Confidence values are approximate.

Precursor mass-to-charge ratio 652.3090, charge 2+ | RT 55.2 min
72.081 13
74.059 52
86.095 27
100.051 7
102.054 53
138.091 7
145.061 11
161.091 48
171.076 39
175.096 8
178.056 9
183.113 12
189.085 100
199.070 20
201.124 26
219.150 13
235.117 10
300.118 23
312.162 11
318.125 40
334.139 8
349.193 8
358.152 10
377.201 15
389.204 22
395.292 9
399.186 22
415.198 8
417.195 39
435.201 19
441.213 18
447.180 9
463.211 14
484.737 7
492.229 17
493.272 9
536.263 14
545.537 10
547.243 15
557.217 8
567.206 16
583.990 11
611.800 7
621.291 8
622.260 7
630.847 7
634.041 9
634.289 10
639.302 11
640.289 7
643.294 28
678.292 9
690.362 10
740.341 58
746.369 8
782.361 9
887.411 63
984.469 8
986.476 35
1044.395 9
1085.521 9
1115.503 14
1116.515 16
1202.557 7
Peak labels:
377.20 → y3+
492.23 → y4+
639.30 → y5+
740.34 → y6+
887.41 → y7+
986.48 → y8+
1115.50 → y9+
1202.56 → y10+
189.09 → b2+
318.13 → b3+
417.20 → b4+
621.29 → y5-H2O+
622.26 → y5-NH3+
435.20 → y7-H2O++
484.74 → y8-H2O++
171.08 → b2-H2O+
300.12 → b3-H2O+
399.19 → b4-H2O+
74.06 → a1+
161.09 → a2+
643.29 → precursor-H2O++
72.08 → imm V
102.05 → imm E
1116.52 → y9+ iso1
Assignment: TSEVFTFDTQ(deam)K
Probability: 98%
Modified residues: deamidation on Q10
Elemental formula: C58H86N12O22
Calculated monoisotopic mass: 1302.5980 Da
Matched intensity: 62%
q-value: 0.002
Protein match: PGF-CTERM sorting domain-containing protein (HFX_2459, I3R7D4)
Species: Haloferax mediterranei
Observed mass: 1302.603 Da

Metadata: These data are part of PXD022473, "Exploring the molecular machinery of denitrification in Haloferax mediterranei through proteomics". The analysed material came from Haloferax mediterranei ATCC 33500. Conditions of this sample: strain: R-4 (ATCC 33500); material: membrane fraction (detergent micelles); genotype: wild type; treatment: anaerobic with 50 mM nitrate (denitrifying); time: 6 days anaerobic incubation; medium: 20% salt water with 0.5% yeast extract; extract: Triton X-100 solubilised membrane proteins; method: reversed-phase peptide LC, positive ESI QTOF, Auto MS/MS. The protease used was trypsin. Peptides were fragmented with CID.